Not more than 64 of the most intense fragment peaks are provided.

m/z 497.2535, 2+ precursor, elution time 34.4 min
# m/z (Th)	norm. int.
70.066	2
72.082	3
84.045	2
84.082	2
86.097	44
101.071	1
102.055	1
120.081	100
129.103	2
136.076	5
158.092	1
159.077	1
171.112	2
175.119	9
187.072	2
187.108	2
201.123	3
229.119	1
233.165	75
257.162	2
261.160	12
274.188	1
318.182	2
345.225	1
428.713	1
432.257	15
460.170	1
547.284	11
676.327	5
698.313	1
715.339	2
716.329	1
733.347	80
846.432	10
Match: FLGEDSAVR [secure, 99%]
Elemental formula: C43H68N12O15
Calculated mass: 992.4927 Da
Precursor mass error: -0.3 ppm
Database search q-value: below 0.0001
Measured neutral mass: 992.492 Da
Identified fragments: 175.119 y1 | 274.188 y2 | 345.225 y3 | 432.257 y4 | 547.284 y5 | 676.327 y6 | 733.347 y7 | 846.432 y8 | 261.160 b2 | 318.182 b3 | 158.092 y1-NH3 | 257.162 y2-NH3 | 715.339 y7-H2O | 233.165 a2 | 159.077 internal SA | 171.112 internal LG | 187.072 internal GE | 72.082 immonium V | 84.045 immonium E-H2O | 86.097 immonium L/I | 102.055 immonium E | 120.081 immonium F

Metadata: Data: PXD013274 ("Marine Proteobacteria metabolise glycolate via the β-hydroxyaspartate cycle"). In terms of species, the sample is from Paracoccus denitrificans PD1222. Experimental condition: strain: PD1222; material: cells; time: mid-exponential phase; extract: SDS lysate, tryptic peptides (SP3). Proteolytic enzyme: trypsin. Mass spectrometer: Q Exactive.